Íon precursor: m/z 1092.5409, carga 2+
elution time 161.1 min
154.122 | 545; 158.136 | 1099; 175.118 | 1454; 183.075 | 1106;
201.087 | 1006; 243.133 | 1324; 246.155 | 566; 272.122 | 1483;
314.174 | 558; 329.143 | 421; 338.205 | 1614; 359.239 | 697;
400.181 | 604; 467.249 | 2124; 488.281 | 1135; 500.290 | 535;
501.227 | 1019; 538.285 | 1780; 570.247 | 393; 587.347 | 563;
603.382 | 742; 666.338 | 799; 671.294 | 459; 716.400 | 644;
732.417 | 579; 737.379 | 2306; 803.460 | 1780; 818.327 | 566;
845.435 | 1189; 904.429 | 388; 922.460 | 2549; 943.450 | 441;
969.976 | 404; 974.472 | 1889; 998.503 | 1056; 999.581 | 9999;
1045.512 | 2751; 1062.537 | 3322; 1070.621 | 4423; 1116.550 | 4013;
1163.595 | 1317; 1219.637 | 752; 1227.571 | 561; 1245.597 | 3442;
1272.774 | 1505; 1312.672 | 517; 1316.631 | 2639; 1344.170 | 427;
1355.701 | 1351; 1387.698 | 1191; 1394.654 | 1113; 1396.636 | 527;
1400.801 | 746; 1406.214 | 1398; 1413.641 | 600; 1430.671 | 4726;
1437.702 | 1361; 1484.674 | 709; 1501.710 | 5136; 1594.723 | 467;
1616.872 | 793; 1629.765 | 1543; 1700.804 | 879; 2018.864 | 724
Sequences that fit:
1) QLLEAQANAEAAEEEVELAR (prob. 99%)
Mods: none
Formula: C91H150N26O36
Species: Chlamydomonas reinhardtii
Neutral mass: 2183.067 Da
Fragment ions: 175.118 = y1, 246.155 = y2, 359.239 = y3, 488.281 = y4, 587.347 = y5, 845.435 = y7, 974.472 = y8, 1045.512 = y9, 1116.550 = y10, 1245.597 = y11, 1316.631 = y12, 1430.671 = y13, 1501.710 = y14, 1629.765 = y15, 1700.804 = y16, 1227.571 = y11-18, 1413.641 = y13-17, 1484.674 = y14-17, 338.205 = b3-17, 467.249 = b4-17, 538.285 = b5-17, 666.338 = b6-17, 737.379 = b7-17, 922.460 = b9-17, 183.075 = int. EA-18, 201.087 = int. EA, 243.133 = int. LE, 272.122 = int. AEA, 329.143 = int. EAQ, 400.181 = int. EAQA

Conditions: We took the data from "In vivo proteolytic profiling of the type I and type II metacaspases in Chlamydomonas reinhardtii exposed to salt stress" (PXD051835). The sample originates from Chlamydomonas reinhardtii. The digest was prepared with trypsin. Note that the instrument was Q Exactive HF.